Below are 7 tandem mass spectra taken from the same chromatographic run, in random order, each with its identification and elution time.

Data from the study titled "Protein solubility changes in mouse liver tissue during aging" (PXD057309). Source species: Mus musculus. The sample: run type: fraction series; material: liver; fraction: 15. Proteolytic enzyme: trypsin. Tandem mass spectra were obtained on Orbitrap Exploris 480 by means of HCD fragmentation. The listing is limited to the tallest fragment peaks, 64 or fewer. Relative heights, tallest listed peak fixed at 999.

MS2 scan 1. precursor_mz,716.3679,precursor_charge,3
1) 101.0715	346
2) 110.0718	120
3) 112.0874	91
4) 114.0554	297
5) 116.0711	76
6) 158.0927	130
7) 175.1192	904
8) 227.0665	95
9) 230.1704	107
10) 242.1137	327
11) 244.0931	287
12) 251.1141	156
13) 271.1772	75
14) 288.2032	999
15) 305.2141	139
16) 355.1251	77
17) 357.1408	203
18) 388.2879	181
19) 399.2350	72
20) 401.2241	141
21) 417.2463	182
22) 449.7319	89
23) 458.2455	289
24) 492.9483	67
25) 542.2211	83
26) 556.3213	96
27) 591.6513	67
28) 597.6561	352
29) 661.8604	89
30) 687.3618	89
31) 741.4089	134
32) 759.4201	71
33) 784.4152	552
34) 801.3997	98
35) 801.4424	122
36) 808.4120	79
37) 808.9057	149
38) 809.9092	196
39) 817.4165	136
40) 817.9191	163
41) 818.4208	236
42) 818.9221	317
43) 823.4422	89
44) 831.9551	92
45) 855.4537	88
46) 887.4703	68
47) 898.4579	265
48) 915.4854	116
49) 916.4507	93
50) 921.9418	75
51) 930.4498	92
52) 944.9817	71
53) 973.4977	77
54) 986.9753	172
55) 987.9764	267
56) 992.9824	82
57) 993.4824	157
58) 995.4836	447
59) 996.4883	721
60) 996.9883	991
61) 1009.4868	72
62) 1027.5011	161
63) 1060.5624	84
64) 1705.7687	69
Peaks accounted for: y1+ +R 175.1192; y2+ +L 288.2032; y3+ +E 417.2463; y6+ +PMR 801.4424; y6++ 401.2241; y7+ +N 915.4854; y7++ 458.2455; y11++ 831.9551; y12+++ +Q 597.6561; b1+ +[Acetyl]-A 114.0554; b2+ +Q 242.1137; b3+ +D 357.1408; b5+ +QG 542.2211; b13++ 930.4498; y1-NH3+ 158.0927; y2-NH3+ 271.1772; y3-H2O+ 399.2350; y4-NH3+ 556.3213; y5-NH3+ 687.3618; y6-NH3+ 784.4152; y7-NH3+ 898.4579; y7-NH3++ 449.7319; y8-NH3+ 1027.5011; y11-NH3++ 823.4422; y12-NH3++ 887.4703; y13-NH3++ 944.9817; b13-NH3++ 921.9418; internal QD 244.0931; imm Q 101.0715; imm R-NH3 112.0874; tag ion 305.2141
Peptide: [Acetyl]-AQDQGEK[TMTpro]ENPMRELR
Est. probability: 0.99
Retention time: 22.3 min

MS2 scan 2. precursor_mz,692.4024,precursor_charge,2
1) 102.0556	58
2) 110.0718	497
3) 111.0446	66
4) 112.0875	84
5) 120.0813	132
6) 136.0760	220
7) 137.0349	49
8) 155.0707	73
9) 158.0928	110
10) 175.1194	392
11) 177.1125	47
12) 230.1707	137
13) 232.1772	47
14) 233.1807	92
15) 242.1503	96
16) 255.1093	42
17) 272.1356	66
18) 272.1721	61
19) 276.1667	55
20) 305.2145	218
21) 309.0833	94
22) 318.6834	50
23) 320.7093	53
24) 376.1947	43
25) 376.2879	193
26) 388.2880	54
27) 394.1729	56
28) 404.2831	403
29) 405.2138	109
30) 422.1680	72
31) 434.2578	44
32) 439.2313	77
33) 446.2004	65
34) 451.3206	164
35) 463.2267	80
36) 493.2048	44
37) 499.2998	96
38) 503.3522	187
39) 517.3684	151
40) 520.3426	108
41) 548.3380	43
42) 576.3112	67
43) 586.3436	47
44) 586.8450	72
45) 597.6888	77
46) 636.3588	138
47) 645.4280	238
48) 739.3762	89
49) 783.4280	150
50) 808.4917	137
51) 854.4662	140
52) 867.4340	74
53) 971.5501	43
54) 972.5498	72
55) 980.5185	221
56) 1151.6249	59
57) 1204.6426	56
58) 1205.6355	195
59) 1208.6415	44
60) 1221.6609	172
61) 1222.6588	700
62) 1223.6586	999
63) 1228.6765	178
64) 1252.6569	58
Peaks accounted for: y1+ +R 175.1194; y3+ +SN 376.1947; y4+ +S 463.2267; y5+ +L 576.3112; y6+ +Y 739.3762; y7+ +Q 867.4340; y8+ +I 980.5185; b1+ +[TMTpro]-V 404.2831; b2+ +I 517.3684; b3+ +Q 645.4280; b4+ +Y 808.4917; y1-NH3+ 158.0928; y2-NH3+ 272.1356; y4-NH3+ 446.2004; a1+ 376.2879; internal IQY 405.2138; imm R-NH3 112.0875; imm Y 136.0760; tag ion 305.2145
Peptide: [TMTpro]-VIQYLSSNR
Est. probability: 0.99
Retention time: 44.3 min

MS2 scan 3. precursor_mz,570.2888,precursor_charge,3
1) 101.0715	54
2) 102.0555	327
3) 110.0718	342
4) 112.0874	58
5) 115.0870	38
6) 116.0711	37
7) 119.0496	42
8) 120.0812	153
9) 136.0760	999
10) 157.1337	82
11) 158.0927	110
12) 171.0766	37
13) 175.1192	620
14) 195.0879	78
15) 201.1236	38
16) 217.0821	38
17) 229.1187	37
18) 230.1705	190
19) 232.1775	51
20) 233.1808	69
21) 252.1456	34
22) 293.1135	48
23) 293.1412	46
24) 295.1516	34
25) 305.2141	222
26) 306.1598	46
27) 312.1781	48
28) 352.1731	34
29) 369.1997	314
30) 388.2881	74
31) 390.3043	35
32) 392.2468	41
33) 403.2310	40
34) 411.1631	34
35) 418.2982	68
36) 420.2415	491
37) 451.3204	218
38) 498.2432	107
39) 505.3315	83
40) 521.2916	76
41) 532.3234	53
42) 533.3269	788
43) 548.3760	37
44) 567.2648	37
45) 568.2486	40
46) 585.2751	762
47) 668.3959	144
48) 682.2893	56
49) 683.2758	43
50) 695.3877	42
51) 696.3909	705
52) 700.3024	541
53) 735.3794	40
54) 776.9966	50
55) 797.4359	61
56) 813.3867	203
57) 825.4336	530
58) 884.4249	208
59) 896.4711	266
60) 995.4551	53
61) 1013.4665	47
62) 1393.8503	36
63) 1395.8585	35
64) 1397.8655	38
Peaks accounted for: y1+ +R 175.1192; y2+ +H 312.1781; y3+ +G 369.1997; y4+ +E 498.2432; y5+ +S 585.2751; y5++ 293.1412; y6+ +D 700.3024; y7+ +I 813.3867; y8+ +A 884.4249; y9+ +E 1013.4665; b1+ +[TMTpro]-D 420.2415; b2+ +L 533.3269; b3+ +Y 696.3909; b4+ +E 825.4336; b5+ +A 896.4711; y1-NH3+ 158.0927; y2-NH3+ 295.1516; y3-NH3+ 352.1731; y5-H2O+ 567.2648; y5-NH3+ 568.2486; y6-H2O+ 682.2893; y6-NH3+ 683.2758; y9-H2O+ 995.4551; a1+ 392.2468; a2+ 505.3315; a3+ 668.3959; a4+ 797.4359; internal GH 195.0879; internal ID-CO 201.1236; internal SE 217.0821; internal ID 229.1187; internal YE 293.1135; internal SEGH 411.1631; imm E 102.0555; imm H 110.0718; imm R-NH3 112.0874; imm Y 136.0760; tag ion 305.2141
Peptide: [TMTpro]-DLYEAIDSEGHR
Est. probability: 0.99
Retention time: 29.7 min

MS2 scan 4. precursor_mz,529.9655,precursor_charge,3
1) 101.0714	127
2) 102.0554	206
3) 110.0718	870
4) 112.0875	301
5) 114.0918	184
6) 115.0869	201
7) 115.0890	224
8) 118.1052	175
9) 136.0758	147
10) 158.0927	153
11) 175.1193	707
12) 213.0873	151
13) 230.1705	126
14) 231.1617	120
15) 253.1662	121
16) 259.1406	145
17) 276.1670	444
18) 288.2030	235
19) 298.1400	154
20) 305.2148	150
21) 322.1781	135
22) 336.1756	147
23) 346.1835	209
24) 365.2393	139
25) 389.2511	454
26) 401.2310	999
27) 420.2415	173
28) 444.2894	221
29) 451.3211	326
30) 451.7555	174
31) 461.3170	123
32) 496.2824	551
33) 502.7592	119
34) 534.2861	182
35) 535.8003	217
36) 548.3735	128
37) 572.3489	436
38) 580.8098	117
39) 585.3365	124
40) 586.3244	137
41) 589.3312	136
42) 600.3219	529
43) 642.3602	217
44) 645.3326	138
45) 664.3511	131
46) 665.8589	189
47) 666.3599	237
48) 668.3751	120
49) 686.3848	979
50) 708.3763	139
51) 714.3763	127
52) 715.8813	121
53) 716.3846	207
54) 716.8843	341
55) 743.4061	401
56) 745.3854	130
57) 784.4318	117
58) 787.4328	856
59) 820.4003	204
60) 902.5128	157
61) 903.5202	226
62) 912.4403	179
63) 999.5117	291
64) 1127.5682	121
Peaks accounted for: y2+ +RT 276.1670; y3+ +L 389.2511; y5+ +AE 589.3312; y6+ +P 686.3848; y7+ +T 787.4328; y9+ +PD 999.5117; y10+ +Q 1127.5682; b1+ +[TMTpro]-R 461.3170; b1++ 231.1617; b4++ +QPD 401.2310; b5++ +T 451.7555; b7++ +PA 535.8003; b8++ +E 600.3219; y1-H2O+ 102.0554; y2-NH3+ 259.1406; y6-H2O+ 668.3751; b2-NH3+ 572.3489; b4-NH3+ 784.4318; internal PD 213.0873; internal PAE 298.1400; imm Q 101.0714; imm R-NH3 112.0875; tag ion 305.2148
Peptide: [TMTpro]-RQPDTPAELRT
Est. probability: 0.99
Retention time: 13.7 min

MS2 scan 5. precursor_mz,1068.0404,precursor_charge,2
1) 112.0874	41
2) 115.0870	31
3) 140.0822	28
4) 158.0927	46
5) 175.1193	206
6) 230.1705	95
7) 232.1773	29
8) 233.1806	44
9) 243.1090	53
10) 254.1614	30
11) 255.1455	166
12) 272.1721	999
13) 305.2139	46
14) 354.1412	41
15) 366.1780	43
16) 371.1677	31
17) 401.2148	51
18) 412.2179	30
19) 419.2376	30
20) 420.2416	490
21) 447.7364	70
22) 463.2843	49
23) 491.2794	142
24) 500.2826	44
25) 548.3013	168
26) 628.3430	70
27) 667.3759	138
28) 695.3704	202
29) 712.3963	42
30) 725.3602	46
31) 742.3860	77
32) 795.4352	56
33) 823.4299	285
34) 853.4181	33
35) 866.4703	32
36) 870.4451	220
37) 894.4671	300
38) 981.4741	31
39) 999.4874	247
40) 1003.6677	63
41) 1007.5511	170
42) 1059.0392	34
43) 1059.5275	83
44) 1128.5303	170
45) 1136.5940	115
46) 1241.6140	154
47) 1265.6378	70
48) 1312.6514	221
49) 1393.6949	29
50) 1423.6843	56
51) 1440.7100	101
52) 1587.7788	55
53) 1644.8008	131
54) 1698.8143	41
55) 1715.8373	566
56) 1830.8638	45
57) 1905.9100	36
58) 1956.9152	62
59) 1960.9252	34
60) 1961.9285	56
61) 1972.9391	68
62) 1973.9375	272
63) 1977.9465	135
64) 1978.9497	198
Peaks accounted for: y1+ +R 175.1193; y2+ +P 272.1721; y3+ +E 401.2148; y4+ +V 500.2826; y5+ +Q 628.3430; y6+ +N 742.3860; y7+ +Q 870.4451; y8+ +E 999.4874; y9+ +E 1128.5303; y10+ +L 1241.6140; y11+ +A 1312.6514; y12+ +Q 1440.7100; y13+ +F 1587.7788; y14+ +G 1644.8008; y15+ +A 1715.8373; b1+ +[TMTpro]-D 420.2416; b2+ +A 491.2794; b3+ +G 548.3013; b4+ +F 695.3704; b5+ +Q 823.4299; b6+ +A 894.4671; b7+ +L 1007.5511; b8+ +E 1136.5940; b9+ +E 1265.6378; b10+ +Q 1393.6949; y1-NH3+ 158.0927; y2-H2O+ 254.1614; y2-NH3+ 255.1455; y6-NH3+ 725.3602; y7-NH3+ 853.4181; y8-H2O+ 981.4741; y12-NH3+ 1423.6843; y15-NH3+ 1698.8143; a2+ 463.2843; a4+ 667.3759; a5+ 795.4352; a6+ 866.4703; p-H2O++ 1059.0392; p-NH3++ 1059.5275; internal QN 243.1090; internal QNQ 371.1677; imm R-NH3 112.0874; tag ion 305.2139
Peptide: [TMTpro]-DAGFQALEEQNQVEPR
Est. probability: 0.99
Retention time: 39.1 min

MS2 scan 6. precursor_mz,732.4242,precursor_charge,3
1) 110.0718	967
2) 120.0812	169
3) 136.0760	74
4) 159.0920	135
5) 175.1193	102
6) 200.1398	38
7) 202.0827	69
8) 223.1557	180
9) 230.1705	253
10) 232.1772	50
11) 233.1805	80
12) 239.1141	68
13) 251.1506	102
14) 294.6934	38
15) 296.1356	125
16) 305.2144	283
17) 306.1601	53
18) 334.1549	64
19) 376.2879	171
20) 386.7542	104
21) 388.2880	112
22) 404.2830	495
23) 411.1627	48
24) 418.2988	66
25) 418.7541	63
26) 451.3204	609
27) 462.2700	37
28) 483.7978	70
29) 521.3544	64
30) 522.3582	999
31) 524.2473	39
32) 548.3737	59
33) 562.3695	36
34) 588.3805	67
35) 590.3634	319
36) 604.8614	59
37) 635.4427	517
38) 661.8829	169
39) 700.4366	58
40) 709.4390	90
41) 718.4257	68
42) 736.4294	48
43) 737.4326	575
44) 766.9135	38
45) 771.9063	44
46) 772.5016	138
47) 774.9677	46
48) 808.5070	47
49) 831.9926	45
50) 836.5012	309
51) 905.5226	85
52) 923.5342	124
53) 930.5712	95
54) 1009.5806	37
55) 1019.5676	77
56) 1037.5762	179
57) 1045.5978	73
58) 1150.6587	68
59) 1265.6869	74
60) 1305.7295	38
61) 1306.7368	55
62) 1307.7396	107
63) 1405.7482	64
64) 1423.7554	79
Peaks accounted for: y1+ +K[TMTpro] 451.3204; y2+ +A 522.3582; y3+ +I 635.4427; y4+ +H 772.5016; y4++ 386.7542; y6+ +GT 930.5712; y7+ +D 1045.5978; b1+ +[TMTpro]-V 404.2830; b2+ +W 590.3634; b3+ +F 737.4326; b4+ +V 836.5012; b5+ +S 923.5342; b6+ +N 1037.5762; b7+ +I 1150.6587; b8+ +D 1265.6869; b10+ +GT 1423.7554; b5-H2O+ 905.5226; b6-H2O+ 1019.5676; b10-H2O+ 1405.7482; b11-H2O++ 771.9063; a1+ 376.2879; a2+ 562.3695; a3+ 709.4390; a4+ 808.5070; a6+ 1009.5806; internal SN 202.0827; internal HI-CO 223.1557; internal TH 239.1141; internal HI 251.1506; internal GTH 296.1356; internal WF-CO 306.1601; internal WF 334.1549; internal DGTH 411.1627; imm H 110.0718; imm F 120.0812; imm W 159.0920; tag ion 305.2144
Peptide: [TMTpro]-VWFVSNIDGTHIAK[TMTpro]
Est. probability: 0.99
Retention time: 65.3 min

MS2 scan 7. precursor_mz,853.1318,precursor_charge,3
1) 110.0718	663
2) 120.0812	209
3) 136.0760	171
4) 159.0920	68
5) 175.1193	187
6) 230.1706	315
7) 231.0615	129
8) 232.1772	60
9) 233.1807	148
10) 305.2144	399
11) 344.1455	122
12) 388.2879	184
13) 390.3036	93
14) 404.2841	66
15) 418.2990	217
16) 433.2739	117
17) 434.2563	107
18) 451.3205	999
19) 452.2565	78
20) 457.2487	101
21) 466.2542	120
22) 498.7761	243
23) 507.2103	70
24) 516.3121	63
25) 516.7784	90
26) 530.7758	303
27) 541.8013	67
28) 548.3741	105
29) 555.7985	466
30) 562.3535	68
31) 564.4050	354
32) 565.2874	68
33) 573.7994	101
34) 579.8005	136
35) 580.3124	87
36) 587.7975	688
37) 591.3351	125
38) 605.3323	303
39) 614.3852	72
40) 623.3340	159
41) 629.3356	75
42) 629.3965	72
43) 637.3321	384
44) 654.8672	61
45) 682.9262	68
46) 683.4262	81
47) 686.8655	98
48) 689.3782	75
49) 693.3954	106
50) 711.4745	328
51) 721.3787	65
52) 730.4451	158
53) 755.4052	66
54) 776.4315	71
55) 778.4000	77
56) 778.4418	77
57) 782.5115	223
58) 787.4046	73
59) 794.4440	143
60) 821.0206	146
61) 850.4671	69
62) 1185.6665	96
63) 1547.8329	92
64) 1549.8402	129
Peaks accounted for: y1+ +K[TMTpro] 451.3205; y2+ +L 564.4050; y3+ +F 711.4745; y4+ +A 782.5115; y8+ 1185.6665; b2+ +[TMTpro]-GA 433.2739; b3+ +M[Oxidation] 580.3124; b4+ +L 693.3954; b5+ +T 794.4440; b6++ +H 466.2542; b7++ +E 530.7758; b8++ +N 587.7975; b9++ +V 637.3321; b10++ +V 686.8655; b12++ +SN 787.4046; b3-CH4SO+ 516.3121; b4-CH4SO+ 629.3965; b5-CH4SO+ 730.4451; b5-H2O+ 776.4315; b6-H2O++ 457.2487; b11-H2O++ 721.3787; b12-H2O++ 778.4000; imm H 110.0718; imm F 120.0812; tag ion 305.2144
Peptide: [TMTpro]-GAM[Oxidation]LTHENVVSNMAAFLK[TMTpro]
Est. probability: 0.99
Retention time: 73.0 min